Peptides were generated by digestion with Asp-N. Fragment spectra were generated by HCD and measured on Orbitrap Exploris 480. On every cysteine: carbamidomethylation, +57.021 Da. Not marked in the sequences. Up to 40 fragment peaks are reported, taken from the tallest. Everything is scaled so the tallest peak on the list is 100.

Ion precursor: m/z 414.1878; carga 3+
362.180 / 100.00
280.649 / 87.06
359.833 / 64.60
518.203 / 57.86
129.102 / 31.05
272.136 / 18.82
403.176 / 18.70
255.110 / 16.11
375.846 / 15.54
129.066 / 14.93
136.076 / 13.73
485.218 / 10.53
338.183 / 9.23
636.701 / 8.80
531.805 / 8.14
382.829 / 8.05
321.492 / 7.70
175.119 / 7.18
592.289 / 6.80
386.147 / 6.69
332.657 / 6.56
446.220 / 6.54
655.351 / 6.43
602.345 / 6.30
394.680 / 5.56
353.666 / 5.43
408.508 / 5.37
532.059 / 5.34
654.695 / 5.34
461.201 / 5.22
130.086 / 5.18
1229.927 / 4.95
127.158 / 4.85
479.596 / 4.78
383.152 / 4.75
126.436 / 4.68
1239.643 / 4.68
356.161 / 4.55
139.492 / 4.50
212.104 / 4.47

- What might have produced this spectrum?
  DRMDNRDRY, very strong, 99%

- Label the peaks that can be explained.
  362.180 y5++; 518.203 b4; 272.136 b2; 403.176 b3; 255.110 b2-NH3; 375.846 y8+++; 136.076 imm(Y); 485.218 y7++; 338.183 y2; 592.289 y4-NH3; 386.147 b3-NH3; 394.680 b6++; 353.666 y5-NH3++; 408.508 precursor-NH3+++